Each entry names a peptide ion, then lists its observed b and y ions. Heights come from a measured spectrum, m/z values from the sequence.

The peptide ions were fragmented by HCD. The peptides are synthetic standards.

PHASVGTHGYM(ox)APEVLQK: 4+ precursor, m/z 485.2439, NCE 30
-----
147.1128 (I=1801) "y1"
235.1190 (I=2200) "b2"
275.1714 (I=800) "y2"
357.2133 (I=3000) "y6^2"
385.5064 (I=300) "b11^3"
388.2554 (I=1600) "y3"
392.7318 (I=300) "y7^2"
422.7067 (I=2400) "b9^2"
487.3239 (I=1300) "y4"
504.2383 (I=10000) "b10^2"
577.7560 (I=5200) "b11^2"
613.2746 (I=3601) "b12^2"
616.3665 (I=1300) "y5"
713.4192 (I=3701) "y6"
726.3223 (I=900) "b14^2"
773.3901 (I=300) "y14^2"
784.4564 (I=500) "y7"
-----

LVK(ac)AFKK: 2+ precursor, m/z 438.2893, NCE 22
-----
147.1128 (I=1801) "y1"
213.1598 (I=3101) "b2"
275.2078 (I=400) "y2"
332.2130 (I=1899) "y5^2"
381.7473 (I=2500) "y6^2"
383.2653 (I=1801) "b3"
422.2762 (I=500) "y3"
454.3024 (I=900) "b4"
493.3133 (I=2300) "y4"
601.3708 (I=1000) "b5"
663.4188 (I=10000) "y5"
729.4658 (I=300) "b6"
762.4872 (I=1700) "y6"
-----

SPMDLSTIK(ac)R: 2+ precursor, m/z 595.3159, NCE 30
-----
175.1190 (I=1300) "y1"
185.0921 (I=3101) "b2"
316.1326 (I=500) "b3"
345.2245 (I=1100) "y2"
431.1595 (I=4500) "b4"
458.3085 (I=1000) "y3"
503.2735 (I=300) "y8^2"
544.2435 (I=1600) "b5"
551.7999 (I=6201) "y9^2"
559.3562 (I=2900) "y4"
631.2756 (I=300) "b6"
646.3882 (I=10000) "y5"
759.4723 (I=5200) "y6"
874.4993 (I=9102) "y7"
1005.5397 (I=6099) "y8"
1015.5129 (I=300) "b9"
1102.5925 (I=200) "y9"
-----

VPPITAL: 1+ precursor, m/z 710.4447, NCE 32
-----
132.1019 (I=200) "y1"
197.1284 (I=2700) "b2"
203.1390 (I=400) "y2"
294.1812 (I=3501) "b3"
304.1867 (I=2700) "y3"
407.2653 (I=1200) "b4"
417.2708 (I=200) "y4"
508.3130 (I=500) "b5"
514.3235 (I=10000) "y5"
579.3501 (I=600) "b6"
-----

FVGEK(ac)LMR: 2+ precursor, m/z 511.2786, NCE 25
-----
175.1190 (I=200) "y1"
247.1441 (I=2500) "b2"
304.1656 (I=200) "b3"
306.1594 (I=300) "y2"
388.2102 (I=800) "y6^2"
419.2435 (I=300) "y3"
433.2082 (I=100) "b4"
437.7444 (I=800) "y7^2"
589.3490 (I=700) "y4"
718.3916 (I=300) "y5"
775.4131 (I=10000) "y6"
874.4815 (I=600) "y7"
-----

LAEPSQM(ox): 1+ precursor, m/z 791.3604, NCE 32
-----
166.0532 (I=900) "y1"
185.1284 (I=900) "b2"
294.1118 (I=1899) "y2"
314.1711 (I=500) "b3"
381.1439 (I=1300) "y3"
478.1966 (I=10000) "y4"
607.2392 (I=300) "y5"
626.3144 (I=300) "b6"
-----

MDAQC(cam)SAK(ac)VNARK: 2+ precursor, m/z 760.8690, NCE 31
-----
247.0747 (I=3401) "b2"
303.2139 (I=700) "y2"
318.1118 (I=2100) "b3"
446.1704 (I=1300) "b4"
488.2939 (I=2900) "y4"
538.2875 (I=1000) "y9^2"
587.3624 (I=2900) "y5"
602.3168 (I=800) "y10^2"
637.8353 (I=3501) "y11^2"
695.3488 (I=1000) "y12^2"
757.4679 (I=2300) "y6"
828.5050 (I=3201) "y7"
915.5370 (I=6201) "y8"
1075.5677 (I=10000) "y9"
1203.6262 (I=1100) "y10"
-----

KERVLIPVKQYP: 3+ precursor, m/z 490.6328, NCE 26
-----
116.0706 (I=6499) "y1"
279.1339 (I=1400) "y2"
313.7029 (I=1899) "b5^2"
366.2080 (I=7798) "y6^2"
370.2449 (I=10000) "b6^2"
407.1925 (I=200) "y3"
418.7713 (I=800) "b7^2"
422.7500 (I=200) "y7^2"
468.3055 (I=700) "b8^2"
513.3143 (I=200) "b4"
532.3530 (I=900) "b9^2"
535.2875 (I=600) "y4"
596.3823 (I=2500) "b10^2"
626.3984 (I=1899) "b5"
634.3559 (I=600) "y5"
671.3981 (I=500) "y11^2"
677.9139 (I=6099) "b11^2"
731.4086 (I=5498) "y6"
739.4825 (I=4299) "b6"
844.4927 (I=200) "y7"
935.6036 (I=500) "b8"
1063.6986 (I=100) "b9"
-----